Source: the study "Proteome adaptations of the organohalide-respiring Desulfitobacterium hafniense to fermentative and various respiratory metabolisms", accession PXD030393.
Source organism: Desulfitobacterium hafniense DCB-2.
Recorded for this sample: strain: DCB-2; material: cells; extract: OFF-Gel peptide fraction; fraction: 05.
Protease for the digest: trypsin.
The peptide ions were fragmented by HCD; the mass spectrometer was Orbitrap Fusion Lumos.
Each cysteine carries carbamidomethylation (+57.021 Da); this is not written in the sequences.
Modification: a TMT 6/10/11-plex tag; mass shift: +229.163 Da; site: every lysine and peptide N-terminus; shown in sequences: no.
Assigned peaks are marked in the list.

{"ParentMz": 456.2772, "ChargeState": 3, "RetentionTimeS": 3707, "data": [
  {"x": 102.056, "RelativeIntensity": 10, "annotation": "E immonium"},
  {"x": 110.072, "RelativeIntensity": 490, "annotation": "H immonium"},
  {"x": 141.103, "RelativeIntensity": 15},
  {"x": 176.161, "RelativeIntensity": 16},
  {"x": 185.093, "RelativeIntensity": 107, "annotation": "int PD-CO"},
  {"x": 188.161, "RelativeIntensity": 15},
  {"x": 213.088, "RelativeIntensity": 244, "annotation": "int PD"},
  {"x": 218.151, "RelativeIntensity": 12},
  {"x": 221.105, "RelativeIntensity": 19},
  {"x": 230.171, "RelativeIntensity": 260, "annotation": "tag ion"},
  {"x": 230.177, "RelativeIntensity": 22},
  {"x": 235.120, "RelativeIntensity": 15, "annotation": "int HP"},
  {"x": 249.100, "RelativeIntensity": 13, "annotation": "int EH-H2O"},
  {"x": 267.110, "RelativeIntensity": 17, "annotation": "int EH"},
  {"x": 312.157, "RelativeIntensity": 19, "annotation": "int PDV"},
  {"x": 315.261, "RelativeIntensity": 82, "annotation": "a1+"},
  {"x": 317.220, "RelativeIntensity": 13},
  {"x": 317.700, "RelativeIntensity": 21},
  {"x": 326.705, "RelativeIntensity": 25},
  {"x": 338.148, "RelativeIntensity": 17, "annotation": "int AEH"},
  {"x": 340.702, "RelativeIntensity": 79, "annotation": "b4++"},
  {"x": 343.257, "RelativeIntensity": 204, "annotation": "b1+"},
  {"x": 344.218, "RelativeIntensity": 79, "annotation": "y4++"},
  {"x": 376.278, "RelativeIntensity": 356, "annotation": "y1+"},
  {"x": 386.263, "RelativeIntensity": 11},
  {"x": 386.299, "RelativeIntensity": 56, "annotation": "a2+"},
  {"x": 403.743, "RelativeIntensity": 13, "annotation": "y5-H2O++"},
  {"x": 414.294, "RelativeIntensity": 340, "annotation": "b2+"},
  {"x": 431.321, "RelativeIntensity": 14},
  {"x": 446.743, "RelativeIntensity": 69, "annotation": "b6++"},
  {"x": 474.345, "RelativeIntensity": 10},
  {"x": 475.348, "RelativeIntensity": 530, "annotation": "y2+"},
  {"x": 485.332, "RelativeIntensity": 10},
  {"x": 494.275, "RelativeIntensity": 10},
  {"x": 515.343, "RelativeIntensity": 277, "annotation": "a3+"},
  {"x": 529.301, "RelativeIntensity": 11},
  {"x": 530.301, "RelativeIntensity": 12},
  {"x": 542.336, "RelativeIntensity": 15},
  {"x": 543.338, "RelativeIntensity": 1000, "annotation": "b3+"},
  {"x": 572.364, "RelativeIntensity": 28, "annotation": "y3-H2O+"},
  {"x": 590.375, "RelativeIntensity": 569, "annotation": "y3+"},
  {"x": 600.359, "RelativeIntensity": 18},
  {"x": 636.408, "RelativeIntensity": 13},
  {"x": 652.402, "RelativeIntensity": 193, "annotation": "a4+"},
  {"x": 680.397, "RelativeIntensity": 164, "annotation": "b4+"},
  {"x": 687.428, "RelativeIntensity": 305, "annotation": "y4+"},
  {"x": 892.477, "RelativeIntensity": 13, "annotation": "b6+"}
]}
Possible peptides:
- LAEHPDVK (confident)
Elemental formula: C56[13C]8H105N13[15N]2O17 | Theoretical neutral mass: 1365.8022 Da | Error: +5.5 ppm | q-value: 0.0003 | Source protein: 2-amino-4-hydroxy-6-hydroxymethyldihydropteridine diphosphokinase (Dhaf_0153, B8FZD8) | Measured neutral mass: 1365.810 Da | Order not fixed by the main ion series: none